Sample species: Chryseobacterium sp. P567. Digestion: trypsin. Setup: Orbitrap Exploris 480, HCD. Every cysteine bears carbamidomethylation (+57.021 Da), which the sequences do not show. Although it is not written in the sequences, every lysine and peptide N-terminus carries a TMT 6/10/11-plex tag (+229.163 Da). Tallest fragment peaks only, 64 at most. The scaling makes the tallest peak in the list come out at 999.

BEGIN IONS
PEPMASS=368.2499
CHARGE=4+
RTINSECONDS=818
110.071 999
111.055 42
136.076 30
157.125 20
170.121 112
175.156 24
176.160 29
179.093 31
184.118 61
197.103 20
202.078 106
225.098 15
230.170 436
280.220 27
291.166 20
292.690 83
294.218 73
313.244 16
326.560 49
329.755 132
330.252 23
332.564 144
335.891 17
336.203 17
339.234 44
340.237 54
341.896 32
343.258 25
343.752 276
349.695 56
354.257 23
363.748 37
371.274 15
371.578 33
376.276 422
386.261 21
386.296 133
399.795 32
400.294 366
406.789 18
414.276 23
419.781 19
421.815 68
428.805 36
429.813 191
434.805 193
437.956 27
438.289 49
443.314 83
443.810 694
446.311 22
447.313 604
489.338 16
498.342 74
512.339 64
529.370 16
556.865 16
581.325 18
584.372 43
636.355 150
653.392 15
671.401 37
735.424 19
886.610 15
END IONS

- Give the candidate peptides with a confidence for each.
  KVISHAK
Posterior probability: 0.99

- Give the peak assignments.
  imm H at 110.071 | internal SH-CO at 197.103 | internal SH at 225.098 | cleaved tag at 230.170 | y3++ at 292.690 | b1++ at 294.218 | y4++ at 336.203 | b5+++ at 341.896 | b2++ at 343.752 | prec-H2O++++ at 363.748 | y1+ at 376.276 | b3++ at 400.294 | b4-H2O++ at 434.805 | b4++ at 443.810 | y2+ at 447.313 | b5++ at 512.339 | y3+ at 584.372 | y4-H2O+ at 653.392 | y4+ at 671.401 | b4+ at 886.610

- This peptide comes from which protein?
  Glycine--tRNA ligase (glyQS, A0A1Z3W6S5, Chryseobacterium indologenes), residues 10 to 16 (not unique: other genes encoding it, 1).

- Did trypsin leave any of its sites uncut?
  Number missed: 1, directly after K1.

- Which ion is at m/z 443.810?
  m/z 443.810, ion b4++, the first 4 residues (KVIS), charge 2+.